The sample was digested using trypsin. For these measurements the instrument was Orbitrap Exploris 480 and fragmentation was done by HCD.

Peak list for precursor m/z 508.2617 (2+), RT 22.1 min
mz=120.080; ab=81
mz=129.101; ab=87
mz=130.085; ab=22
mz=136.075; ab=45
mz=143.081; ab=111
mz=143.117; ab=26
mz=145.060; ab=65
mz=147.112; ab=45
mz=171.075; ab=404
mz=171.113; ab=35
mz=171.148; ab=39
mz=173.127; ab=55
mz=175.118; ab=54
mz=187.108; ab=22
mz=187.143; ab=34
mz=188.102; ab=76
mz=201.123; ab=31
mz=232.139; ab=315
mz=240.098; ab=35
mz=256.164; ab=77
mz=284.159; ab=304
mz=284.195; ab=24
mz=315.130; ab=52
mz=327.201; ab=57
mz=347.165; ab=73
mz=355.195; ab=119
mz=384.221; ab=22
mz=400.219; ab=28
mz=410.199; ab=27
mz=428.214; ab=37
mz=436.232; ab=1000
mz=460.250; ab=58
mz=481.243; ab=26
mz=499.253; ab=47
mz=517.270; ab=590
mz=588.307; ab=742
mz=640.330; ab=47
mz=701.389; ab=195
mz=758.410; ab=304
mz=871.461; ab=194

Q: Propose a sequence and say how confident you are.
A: GSP[Oxidation]GLAGIDGR
Assignment confidence: 90%

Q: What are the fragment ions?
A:
| m/z | ion |
|---|---|
| 143.081 | internal P[Oxidation]G-CO |
| 143.117 | internal GL-CO |
| 145.060 | b2 |
| 171.075 | internal P[Oxidation]G |
| 171.113 | internal GL |
| 175.118 | y1 |
| 232.139 | y2 |
| 240.098 | b3-H2O |
| 284.159 | internal P[Oxidation]GL |
| 315.130 | b4 |
| 347.165 | y3 |
| 355.195 | internal P[Oxidation]GLA |
| 400.219 | a5 |
| 410.199 | b5-H2O |
| 428.214 | b5 |
| 436.232 | y9(2+) |
| 460.250 | y4 |
| 481.243 | b6-H2O |
| 499.253 | b6 |
| 517.270 | y5 |
| 588.307 | y6 |
| 701.389 | y7 |
| 758.410 | y8 |
| 871.461 | y9 |

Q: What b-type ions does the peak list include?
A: b2, b4, b5 and b6.